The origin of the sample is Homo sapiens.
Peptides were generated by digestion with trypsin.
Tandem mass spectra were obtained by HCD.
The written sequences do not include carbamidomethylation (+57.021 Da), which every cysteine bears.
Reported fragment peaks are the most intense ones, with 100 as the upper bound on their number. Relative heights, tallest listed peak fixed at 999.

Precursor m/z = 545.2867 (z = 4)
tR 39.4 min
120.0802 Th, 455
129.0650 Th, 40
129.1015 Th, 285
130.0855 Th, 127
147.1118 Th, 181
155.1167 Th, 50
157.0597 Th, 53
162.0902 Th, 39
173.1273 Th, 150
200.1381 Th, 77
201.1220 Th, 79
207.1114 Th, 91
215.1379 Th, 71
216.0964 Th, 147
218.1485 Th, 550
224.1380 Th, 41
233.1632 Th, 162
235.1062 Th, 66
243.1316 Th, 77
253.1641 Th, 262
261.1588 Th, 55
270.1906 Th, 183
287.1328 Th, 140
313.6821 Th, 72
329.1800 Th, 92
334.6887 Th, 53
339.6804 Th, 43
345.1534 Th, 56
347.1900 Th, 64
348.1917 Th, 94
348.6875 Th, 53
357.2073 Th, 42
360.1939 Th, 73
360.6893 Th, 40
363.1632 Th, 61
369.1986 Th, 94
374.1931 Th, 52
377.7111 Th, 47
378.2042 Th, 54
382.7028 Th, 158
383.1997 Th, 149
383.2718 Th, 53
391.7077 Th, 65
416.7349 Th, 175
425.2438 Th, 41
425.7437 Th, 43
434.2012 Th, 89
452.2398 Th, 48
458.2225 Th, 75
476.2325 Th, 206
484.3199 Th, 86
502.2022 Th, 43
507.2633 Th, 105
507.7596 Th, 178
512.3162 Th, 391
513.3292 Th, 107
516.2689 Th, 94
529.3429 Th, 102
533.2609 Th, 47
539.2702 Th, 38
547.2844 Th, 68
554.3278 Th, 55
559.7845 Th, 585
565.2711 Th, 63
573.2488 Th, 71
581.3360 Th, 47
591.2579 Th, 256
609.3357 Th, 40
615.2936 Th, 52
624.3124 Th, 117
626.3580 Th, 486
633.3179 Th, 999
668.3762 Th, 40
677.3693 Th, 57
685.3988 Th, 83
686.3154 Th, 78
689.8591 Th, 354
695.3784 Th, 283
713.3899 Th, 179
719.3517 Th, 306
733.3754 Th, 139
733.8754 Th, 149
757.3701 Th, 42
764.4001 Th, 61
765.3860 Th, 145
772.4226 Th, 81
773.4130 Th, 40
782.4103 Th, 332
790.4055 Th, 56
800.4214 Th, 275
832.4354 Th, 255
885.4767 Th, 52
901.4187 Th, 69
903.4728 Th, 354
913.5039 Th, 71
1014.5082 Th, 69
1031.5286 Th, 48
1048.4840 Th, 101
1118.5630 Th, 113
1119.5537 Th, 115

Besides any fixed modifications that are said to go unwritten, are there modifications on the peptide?
No, none.

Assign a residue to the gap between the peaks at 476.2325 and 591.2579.
Measured gap 115.0254 versus residue mass 115.0269: a match to aspartate (D).

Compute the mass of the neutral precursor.
2177.118 Da, calculated as (m/z − 1.00728) × 4.

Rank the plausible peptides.
1. LRLENSSLFSQALKDEEAK - 0.99

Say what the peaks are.
120.0802 [imm F]; 129.1015 [y1-H2O]; 130.0855 [y1-NH3]; 147.1118 [y1]; 200.1381 [y2-H2O]; 201.1220 [y2-NH3]; 207.1114 [int FS-CO]; 215.1379 [int LE-CO]; 216.0964 [int SQ]; 218.1485 [y2]; 233.1632 [int LF-CO]; 235.1062 [int FS]; 243.1316 [int LE]; 253.1641 [b2-NH3]; 261.1588 [int LF]; 270.1906 [b2]; 287.1328 [int SQA]; 313.6821 [b5²⁺]; 329.1800 [y3-H2O]; 345.1534 [int FSQ-H2O]; 347.1900 [y3]; 348.1917 [b6-H2O²⁺]; 348.6875 [b6-NH3²⁺]; 363.1632 [int FSQ]; 383.2718 [b3]; 391.7077 [b7-H2O²⁺]; 434.2012 [int FSQA]; 452.2398 [y8²⁺]; 458.2225 [y4-H2O]; 476.2325 [y4]; 484.3199 [a4]; 507.2633 [y9-H2O²⁺]; 507.7596 [y9-NH3²⁺]; 512.3162 [b4]; 516.2689 [y9²⁺]; 559.7845 [y10²⁺]; 573.2488 [y5-H2O]; 591.2579 [y5]; 609.3357 [b5-NH3]; 624.3124 [y11-H2O²⁺]; 626.3580 [b5]; 633.3179 [y11²⁺]; 685.3988 [a6]; 689.8591 [y12²⁺]; 695.3784 [b6-H2O]; 713.3899 [b6]; 719.3517 [y6]; 733.3754 [y13²⁺]; 733.8754 [y13²⁺ M+1]; 772.4226 [a7]; 782.4103 [b7-H2O]; 800.4214 [b7]; 832.4354 [y7]; 903.4728 [y8]; 913.5039 [b8]; 1014.5082 [y9-NH3]; 1031.5286 [y9]; 1118.5630 [y10]